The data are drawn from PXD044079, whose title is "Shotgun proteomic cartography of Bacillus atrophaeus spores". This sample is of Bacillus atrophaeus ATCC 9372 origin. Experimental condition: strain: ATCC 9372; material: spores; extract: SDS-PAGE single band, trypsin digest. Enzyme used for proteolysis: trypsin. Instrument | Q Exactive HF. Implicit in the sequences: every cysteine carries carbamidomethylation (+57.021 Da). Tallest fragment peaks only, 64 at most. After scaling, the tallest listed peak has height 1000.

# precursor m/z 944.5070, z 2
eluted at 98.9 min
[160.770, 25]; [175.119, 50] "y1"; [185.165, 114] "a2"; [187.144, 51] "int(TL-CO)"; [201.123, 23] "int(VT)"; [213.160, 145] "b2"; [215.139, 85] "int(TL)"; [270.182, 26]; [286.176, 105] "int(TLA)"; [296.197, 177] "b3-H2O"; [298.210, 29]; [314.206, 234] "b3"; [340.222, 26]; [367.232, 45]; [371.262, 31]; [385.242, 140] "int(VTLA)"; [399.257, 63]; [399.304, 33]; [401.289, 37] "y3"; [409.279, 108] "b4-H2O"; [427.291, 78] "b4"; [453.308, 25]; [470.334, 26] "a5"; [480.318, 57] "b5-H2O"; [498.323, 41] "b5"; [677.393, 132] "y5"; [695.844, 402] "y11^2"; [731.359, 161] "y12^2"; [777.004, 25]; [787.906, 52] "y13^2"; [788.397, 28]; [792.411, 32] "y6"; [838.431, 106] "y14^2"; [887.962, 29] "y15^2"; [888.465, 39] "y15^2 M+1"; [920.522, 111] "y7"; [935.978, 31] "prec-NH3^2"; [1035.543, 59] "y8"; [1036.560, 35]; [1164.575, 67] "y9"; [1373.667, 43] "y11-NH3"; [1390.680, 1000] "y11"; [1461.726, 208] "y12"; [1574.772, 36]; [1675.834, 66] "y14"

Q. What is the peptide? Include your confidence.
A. IVTLAPEEDKDFELIR, 0.99